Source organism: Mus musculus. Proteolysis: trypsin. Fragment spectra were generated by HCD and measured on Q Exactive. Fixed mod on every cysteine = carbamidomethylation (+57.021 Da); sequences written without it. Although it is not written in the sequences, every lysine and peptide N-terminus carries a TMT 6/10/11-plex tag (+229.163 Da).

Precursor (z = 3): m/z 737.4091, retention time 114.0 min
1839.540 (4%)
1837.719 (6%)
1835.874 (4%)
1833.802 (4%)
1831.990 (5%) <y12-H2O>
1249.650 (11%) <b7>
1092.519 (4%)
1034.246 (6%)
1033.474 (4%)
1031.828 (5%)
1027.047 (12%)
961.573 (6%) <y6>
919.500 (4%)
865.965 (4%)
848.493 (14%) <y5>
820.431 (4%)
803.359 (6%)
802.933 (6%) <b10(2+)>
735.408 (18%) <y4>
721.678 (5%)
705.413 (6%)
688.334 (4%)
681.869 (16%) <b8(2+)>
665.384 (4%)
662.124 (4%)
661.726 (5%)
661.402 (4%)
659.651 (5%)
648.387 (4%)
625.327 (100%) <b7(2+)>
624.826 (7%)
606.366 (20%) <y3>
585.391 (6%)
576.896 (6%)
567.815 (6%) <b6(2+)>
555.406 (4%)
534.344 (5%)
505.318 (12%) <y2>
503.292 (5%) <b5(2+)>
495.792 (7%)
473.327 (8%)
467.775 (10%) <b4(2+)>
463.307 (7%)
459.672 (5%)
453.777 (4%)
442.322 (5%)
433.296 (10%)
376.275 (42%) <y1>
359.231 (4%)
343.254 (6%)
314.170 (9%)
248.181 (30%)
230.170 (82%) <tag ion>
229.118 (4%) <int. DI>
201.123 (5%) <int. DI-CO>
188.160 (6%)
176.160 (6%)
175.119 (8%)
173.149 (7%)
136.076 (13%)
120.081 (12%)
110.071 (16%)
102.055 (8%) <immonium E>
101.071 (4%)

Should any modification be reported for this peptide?
Nope.

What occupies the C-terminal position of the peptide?
The residue is lysine (K).

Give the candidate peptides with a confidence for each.
MKSEAEDILETEK
Conf.: high

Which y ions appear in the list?
y1, y2, y3, y4, y5 and y6.

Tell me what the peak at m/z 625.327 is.
The ion b7(2+) gives the peak at m/z 625.327; it corresponds to the first 7 residues (MKSEAED), charge 2+.